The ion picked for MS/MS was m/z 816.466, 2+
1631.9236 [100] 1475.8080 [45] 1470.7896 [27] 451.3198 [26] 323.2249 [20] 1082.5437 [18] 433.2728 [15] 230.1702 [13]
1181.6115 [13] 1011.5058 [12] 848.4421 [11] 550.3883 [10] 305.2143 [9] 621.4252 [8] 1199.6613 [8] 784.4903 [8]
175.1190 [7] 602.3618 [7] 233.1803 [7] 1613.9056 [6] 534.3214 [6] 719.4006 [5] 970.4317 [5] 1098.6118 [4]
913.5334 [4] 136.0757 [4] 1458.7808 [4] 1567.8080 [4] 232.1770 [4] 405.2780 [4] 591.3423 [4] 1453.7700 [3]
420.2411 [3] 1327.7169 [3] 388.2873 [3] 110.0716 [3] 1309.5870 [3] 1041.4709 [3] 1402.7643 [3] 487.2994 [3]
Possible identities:
1) (+304.21)-QTGQEYAVK(+304.21) (99%)
Bond coverage: 8 of 8; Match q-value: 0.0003; Organism: Python bivittatus; Measured neutral mass: 1630.917 Da; Order not shown by the fragments: none
Labelled peaks:
m/z 136.08: imm Y
m/z 305.21: intact tag
m/z 405.28: a1+
m/z 433.27: b1+
m/z 451.32: y1+
m/z 534.32: b2+
m/z 550.39: y2+
m/z 591.34: b3+
m/z 621.43: y3+
m/z 719.40: b4+
m/z 784.49: y4+
m/z 848.44: b5+
m/z 913.53: y5+
m/z 1011.51: b6+
m/z 1082.54: b7+
m/z 1098.61: y7+
m/z 1181.61: b8+
m/z 1199.66: y8+
m/z 1631.92: precursor+

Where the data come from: The sample was sourced from Python bivittatus. Recorded for this sample: material: heart ventricle tissue; mixed: pooled feeding timepoints (TMT multiplex). Digestion was done with trypsin. Instrument of acquisition: Q Exactive HF-X. Processing: isotope clusters collapsed and converted to charge 1; other peaks left as measured.